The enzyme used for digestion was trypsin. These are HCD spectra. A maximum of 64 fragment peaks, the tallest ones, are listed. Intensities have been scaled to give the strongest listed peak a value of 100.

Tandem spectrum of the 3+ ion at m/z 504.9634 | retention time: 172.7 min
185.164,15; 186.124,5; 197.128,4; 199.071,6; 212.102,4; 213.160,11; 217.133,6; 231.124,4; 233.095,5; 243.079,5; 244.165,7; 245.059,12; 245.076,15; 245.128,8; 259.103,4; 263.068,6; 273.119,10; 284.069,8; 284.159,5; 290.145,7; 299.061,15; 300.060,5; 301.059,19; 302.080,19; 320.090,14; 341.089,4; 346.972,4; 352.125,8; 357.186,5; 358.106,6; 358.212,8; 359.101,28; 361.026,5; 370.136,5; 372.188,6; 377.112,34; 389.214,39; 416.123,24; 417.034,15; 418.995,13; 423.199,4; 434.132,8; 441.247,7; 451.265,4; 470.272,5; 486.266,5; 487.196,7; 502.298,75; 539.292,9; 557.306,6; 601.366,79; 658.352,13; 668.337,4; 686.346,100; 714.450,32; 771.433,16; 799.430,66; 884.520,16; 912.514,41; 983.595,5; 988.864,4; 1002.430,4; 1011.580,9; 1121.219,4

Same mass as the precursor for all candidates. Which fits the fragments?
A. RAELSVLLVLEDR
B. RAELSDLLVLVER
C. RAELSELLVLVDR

C.

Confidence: 99%
Explained peaks: y2+ 290.145; y3+ 389.214; y4+ 502.298; y5+ 601.366; y6+ 714.450; b3+ 357.186; b4+ 470.272; b5+ 557.306; b6+ 686.346; b7+ 799.430; b8+ 912.514; b9+ 1011.580; y2-NH3+ 273.119; y3-NH3+ 372.188; b5-H2O+ 539.292; b6-H2O+ 668.337; a6+ 658.352; a7+ 771.433; a8+ 884.520; internal LV-CO 185.164; internal LV 213.160